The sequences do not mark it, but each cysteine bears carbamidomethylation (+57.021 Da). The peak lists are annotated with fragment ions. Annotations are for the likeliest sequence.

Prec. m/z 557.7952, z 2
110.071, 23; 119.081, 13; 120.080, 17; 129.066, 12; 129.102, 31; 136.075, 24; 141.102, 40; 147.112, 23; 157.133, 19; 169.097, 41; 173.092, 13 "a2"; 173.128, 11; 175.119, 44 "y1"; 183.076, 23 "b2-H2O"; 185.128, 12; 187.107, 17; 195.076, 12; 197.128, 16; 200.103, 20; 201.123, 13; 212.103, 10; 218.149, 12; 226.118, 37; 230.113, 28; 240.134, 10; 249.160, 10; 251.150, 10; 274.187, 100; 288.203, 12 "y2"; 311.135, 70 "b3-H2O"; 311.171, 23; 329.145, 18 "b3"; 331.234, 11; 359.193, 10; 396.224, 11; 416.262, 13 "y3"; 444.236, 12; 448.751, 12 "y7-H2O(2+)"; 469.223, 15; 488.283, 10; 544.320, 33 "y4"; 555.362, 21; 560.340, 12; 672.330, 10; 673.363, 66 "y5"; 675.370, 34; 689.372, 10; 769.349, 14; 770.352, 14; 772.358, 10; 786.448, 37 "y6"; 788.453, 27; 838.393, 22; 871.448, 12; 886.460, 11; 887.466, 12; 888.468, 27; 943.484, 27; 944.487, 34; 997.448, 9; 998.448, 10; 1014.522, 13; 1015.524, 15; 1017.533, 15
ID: EAQIEQQLR, probability 99%
PTMs: none
Molecular formula: C46H79N15O17
Mass error: -1.8 ppm
Matched intensity: 25%
Bonds covered: 6 of 8
Organism: Escherichia coli

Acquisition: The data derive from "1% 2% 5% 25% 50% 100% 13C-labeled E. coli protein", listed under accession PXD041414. The origin of the sample is Escherichia coli. Recorded for this sample: material: cells; medium: M9 minimal medium with glucose; extract: TCA-acetone protein extract, FASP tryptic digest; treatment: 13C-glucose labelling; dose: 5% 13C atom abundance. The proteins were cleaved with trypsin. Spectra were acquired by HCD fragmentation; the instrument was Orbitrap Fusion.